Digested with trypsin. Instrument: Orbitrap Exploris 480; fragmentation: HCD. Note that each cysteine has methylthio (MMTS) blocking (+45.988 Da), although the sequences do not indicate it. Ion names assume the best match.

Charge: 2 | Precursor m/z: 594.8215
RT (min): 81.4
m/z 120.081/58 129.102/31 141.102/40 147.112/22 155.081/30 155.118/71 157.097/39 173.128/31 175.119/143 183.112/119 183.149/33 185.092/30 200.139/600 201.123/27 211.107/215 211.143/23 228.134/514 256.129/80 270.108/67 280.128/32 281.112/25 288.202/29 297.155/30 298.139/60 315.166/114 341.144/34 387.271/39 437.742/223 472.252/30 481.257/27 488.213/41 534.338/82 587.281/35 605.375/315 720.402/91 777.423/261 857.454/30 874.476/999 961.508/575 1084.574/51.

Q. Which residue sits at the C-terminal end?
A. Arginine (R)

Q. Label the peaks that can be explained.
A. 120.081 [immonium F]; 155.081 [int. PG]; 157.097 [int. SP-28]; 173.128 [int. LS-28]; 175.119 [y1]; 183.112 [int. LS-18]; 185.092 [int. SP]; 200.139 [a2]; 201.123 [int. LS]; 211.107 [b2-17]; 228.134 [b2]; 270.108 [int. PGD]; 288.202 [y2]; 297.155 [b3-18]; 298.139 [b3-17]; 315.166 [b3]; 341.144 [int. PGDA]; 387.271 [y3]; 437.742 [y8^2]; 472.252 [y9-18^2]; 481.257 [y9^2]; 488.213 [int. PGDAF]; 534.338 [y4]; 587.281 [int. PGDAFV]; 605.375 [y5]; 720.402 [y6]; 777.423 [y7]; 857.454 [y8-17]; 874.476 [y8]; 961.508 [y9]

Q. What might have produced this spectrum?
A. NLSPGDAFVIR (99%)

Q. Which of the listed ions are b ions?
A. b2 and b3.

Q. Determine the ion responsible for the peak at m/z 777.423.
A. What appears at m/z 777.423 is y7, namely the last 7 residues (GDAFVIR), charge 1+.

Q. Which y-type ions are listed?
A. y1, y2, y3, y4, y5, y6, y7, y8 and y9.

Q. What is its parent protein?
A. carbonic anhydrase (AXG93_2018s1610, A0A176WDK8), residues 102 to 112; the same sequence is also encoded elsewhere (other genes: 1).